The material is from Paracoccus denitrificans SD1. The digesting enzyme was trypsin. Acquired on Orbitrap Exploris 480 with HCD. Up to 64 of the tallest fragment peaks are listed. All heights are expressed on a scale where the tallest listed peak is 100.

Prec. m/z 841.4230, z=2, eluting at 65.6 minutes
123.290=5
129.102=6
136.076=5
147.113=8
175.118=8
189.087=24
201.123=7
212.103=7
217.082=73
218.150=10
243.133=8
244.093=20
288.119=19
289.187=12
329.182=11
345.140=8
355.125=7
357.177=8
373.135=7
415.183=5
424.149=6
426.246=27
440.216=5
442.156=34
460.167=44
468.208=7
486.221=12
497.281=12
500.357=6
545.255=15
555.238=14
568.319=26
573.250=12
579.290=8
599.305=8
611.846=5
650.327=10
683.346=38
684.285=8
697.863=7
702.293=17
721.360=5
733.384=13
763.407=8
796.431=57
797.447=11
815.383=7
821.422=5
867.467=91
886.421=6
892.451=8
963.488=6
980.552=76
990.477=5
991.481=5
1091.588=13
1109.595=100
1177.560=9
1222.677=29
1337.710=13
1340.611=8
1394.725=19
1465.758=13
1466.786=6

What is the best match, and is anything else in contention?
SEAGDIELALDAAHAAK (99%)

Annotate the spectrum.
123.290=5 ?
129.102=6 y1-H2O
136.076=5 ?
147.113=8 y1
175.118=8 ?
189.087=24 a2
201.123=7 y2-NH3
212.103=7 ?
217.082=73 b2
218.150=10 y2
243.133=8 IE internal
244.093=20 AGD internal
288.119=19 b3
289.187=12 y3
329.182=11 ?
345.140=8 b4
355.125=7 ?
357.177=8 AGDI internal
373.135=7 EAGD internal
415.183=5 GDIE internal
424.149=6 ?
426.246=27 y4
440.216=5 ?
442.156=34 b5-H2O
460.167=44 b5
468.208=7 ?
486.221=12 ?
497.281=12 y5
500.357=6 ?
545.255=15 a6
555.238=14 b6-H2O
568.319=26 y6
573.250=12 b6
579.290=8 ?
599.305=8 ?
611.846=5 y12++
650.327=10 ?
683.346=38 y7
684.285=8 b7-H2O
697.863=7 y14++
702.293=17 b7
721.360=5 ?
733.384=13 y15++
763.407=8 ?
796.431=57 y8
797.447=11 ?
815.383=7 b8
821.422=5 ?
867.467=91 y9
886.421=6 b9
892.451=8 ?
963.488=6 ?
980.552=76 y10
990.477=5 ?
991.481=5 ?
1091.588=13 y11-H2O
1109.595=100 y11
1177.560=9 ?
1222.677=29 y12
1337.710=13 y13
1340.611=8 ?
1394.725=19 y14
1465.758=13 y15
1466.786=6 ?

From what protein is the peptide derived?
Aldehyde dehydrogenase (adh, A1B4L2), residues 55 to 71.